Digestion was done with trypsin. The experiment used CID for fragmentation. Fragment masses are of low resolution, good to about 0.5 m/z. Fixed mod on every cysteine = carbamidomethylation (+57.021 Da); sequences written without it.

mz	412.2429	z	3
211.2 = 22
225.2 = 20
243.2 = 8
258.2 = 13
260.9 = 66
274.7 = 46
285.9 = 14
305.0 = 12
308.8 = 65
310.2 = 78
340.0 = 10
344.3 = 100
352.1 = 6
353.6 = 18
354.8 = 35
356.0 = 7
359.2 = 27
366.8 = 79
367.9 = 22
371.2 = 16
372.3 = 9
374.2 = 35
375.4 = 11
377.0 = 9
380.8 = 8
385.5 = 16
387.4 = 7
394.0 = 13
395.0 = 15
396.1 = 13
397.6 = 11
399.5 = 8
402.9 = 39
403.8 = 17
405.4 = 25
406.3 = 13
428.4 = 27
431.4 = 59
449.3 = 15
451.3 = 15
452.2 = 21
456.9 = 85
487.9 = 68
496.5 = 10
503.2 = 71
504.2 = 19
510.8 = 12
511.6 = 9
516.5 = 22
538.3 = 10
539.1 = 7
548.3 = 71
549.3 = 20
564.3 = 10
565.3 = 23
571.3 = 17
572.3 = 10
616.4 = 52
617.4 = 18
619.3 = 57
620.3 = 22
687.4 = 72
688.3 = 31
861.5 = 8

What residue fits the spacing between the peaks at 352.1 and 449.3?
The spacing comes out at 97.2. That corresponds to proline (P), residue mass 97.1.

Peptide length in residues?
12 amino acid residues.

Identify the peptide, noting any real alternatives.
#1 HLTPVALELGGK, very strong, 99%

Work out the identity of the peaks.
* 225.2 = b4++
* 243.2 = y3-H2O
* 274.7 = b5++
* 308.8 = y6++
* 310.2 = b6++
* 344.3 = y7++
* 352.1 = b3
* 366.8 = b7++
* 374.2 = y4
* 375.4 = y4 isotope
* 394.0 = y8++
* 431.4 = b8++
* 449.3 = b4
* 487.9 = b9++
* 503.2 = y5
* 504.2 = y5 isotope
* 516.5 = b10++
* 548.3 = b5
* 616.4 = y6
* 617.4 = y6 isotope
* 619.3 = b6
* 620.3 = b6 isotope
* 687.4 = y7
* 688.3 = y7 isotope
* 861.5 = b8

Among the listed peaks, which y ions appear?
y4, y5, y6, y7 and y8.

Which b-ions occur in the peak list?
b3, b4, b5, b6, b7, b8, b9 and b10.

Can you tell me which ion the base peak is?
m/z 344.3: y7++, the last 7 residues (ALELGGK), charge 2+.